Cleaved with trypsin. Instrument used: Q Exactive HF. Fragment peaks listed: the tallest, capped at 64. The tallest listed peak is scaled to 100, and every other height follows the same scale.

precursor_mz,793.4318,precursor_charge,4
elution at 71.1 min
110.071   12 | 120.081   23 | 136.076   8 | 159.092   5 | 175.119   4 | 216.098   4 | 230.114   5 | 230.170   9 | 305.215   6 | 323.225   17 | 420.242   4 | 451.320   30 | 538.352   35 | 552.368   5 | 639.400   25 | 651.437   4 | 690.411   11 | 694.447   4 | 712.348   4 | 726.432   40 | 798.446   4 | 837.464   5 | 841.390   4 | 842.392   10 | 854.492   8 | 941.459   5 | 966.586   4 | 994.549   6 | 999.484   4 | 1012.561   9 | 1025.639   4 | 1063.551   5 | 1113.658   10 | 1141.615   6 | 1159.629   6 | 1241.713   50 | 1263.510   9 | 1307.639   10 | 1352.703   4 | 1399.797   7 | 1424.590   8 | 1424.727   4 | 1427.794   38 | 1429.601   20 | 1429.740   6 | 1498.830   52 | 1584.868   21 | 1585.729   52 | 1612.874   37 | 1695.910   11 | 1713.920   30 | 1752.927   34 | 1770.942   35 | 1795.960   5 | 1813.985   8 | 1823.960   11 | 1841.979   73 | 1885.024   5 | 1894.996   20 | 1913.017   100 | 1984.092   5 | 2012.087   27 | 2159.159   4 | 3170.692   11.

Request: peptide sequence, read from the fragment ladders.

For the precursor at m/z 793.4318 in charge state 4+, the neutral mass is 3169.698 Da.

The y series goes from the C-terminus, and its starting value is water plus a proton (19.018):
y1 451.320: +432.302 = K(+304.21)
y2 538.352: +87.032 = S
y3 639.400: +101.048 = T
y4 726.432: +87.032 = S
y5 854.492: +128.060 = Q
y7 1012.561: +158.069 = a gap consistent with A + S, or G + T
y8 1159.629: +147.068 = F
Interval from the last y ion to the full peptide (MH+): 2011.08 = residues not identified by this step

b series, N-terminal residue first, counted from a proton (1.007):
b1 420.242: +419.235 = D with the terminal +304.21
b3 966.586: +546.344 = a gap consistent with K(+304.21) + N
b4 1113.658: +147.072 = F
b5 1241.713: +128.055 = Q
b6 1427.794: +186.081 = W
b7 1498.830: +71.036 = A
b8 1612.874: +114.044 = N
b9 1713.920: +101.046 = T
b10 1770.942: +57.022 = G
b11 1841.979: +71.037 = A
b12 1913.017: +71.038 = A
b13 2012.087: +99.070 = V
b14 2159.159: +147.072 = F

These steps get as far as (tmtpro)-D[546.344]FQWANTGAAVF[158.069]QSTSK(tmtpro), leaving the gaps open.

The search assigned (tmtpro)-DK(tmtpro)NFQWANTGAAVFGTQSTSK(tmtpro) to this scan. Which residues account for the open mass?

546.344 = K(tmtpro)N (calculated 546.345)
158.069 = GT (calculated 158.069)
Total: 3169.698 Da calculated, 3169.698 Da from the precursor.

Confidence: 99%
Ion assignments: 451.320: y_1 +K(tmtpro), 538.352: y_2 +S, 639.400: y_3 +T, 726.432: y_4 +S, 854.492: y_5 +Q, 1012.561: y_7 +GT, 1159.629: y_8 +F, 420.242: b_1 +(tmtpro)-D, 966.586: b_3 +K(tmtpro)N, 1113.658: b_4 +F, 1241.713: b_5 +Q, 1427.794: b_6 +W, 1498.830: b_7 +A, 1612.874: b_8 +N, 1713.920: b_9 +T, 1770.942: b_10 +G, 1841.979: b_11 +A, 1913.017: b_12 +A, 2012.087: b_13 +V, 2159.159: b_14 +F, 837.464: y_5-NH3, 994.549: y_7-H2O, 1141.615: y_8-H2O, 1695.910: b_9-H2O, 1752.927: b_10-H2O, 1823.960: b_11-H2O, 1894.996: b_12-H2O, 1399.797: a_6, 1813.985: a_11, 1885.024: a_12, 1984.092: a_13, 3170.692: precursor, 216.098: int NT, 230.114: int TQ, 120.081: imm F, 159.092: imm W, 305.215: tag ion